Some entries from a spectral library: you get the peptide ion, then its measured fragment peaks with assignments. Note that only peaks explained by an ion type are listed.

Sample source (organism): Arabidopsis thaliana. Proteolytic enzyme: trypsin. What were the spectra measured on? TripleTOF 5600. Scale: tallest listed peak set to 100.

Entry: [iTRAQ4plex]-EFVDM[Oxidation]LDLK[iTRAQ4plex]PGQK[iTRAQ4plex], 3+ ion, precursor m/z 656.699
246.161 22 a1
274.153 33 b1
291.211 84 y1
402.248 17 y2-NH3
419.277 13 y2
421.216 22 b2
476.291 20 y3
520.279 19 b3
573.349 100 y4
635.304 25 b4
650.697 22 prec-H2O+++
958.629 40 y6
1010.465 26 b7
Conf.: confident, 99%

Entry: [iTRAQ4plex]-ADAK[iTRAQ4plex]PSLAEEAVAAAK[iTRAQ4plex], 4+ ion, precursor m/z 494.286
143.081 3 AA internal
216.147 3 b1
259.091 3 EE internal
291.211 49 y1
330.128 3 AEE internal
331.169 16 b2
344.239 5 y2-H2O
362.248 80 y2
402.207 5 b3
420.743 6 b6-H2O++
429.748 8 b6++
433.286 70 y3
459.267 4 DAK[iTRAQ4plex] internal
486.318 3 y4-H2O
504.324 63 y4
586.336 26 b9++
603.394 9 y5
674.403 8 b4
735.911 21 b12++
943.574 13 a7
971.574 13 b7
1014.613 3 a8
1042.606 23 b8
1300.704 64 b10
1371.743 100 b11
1541.842 26 b13
Conf.: confident, 99%

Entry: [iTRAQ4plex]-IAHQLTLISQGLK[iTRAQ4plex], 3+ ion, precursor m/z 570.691
145.109 31 intact tag
395.738 63 b6-H2O++
396.235 66 b6-NH3++
404.300 69 y2
404.740 37 b6++
438.291 54 a3
461.324 75 y3
466.287 50 b3
572.355 67 y4-NH3
594.347 100 b4
676.407 100 y5
789.497 25 y6
790.477 46 b6-H2O
808.484 32 b6
921.556 90 b7
Conf.: confident, 99%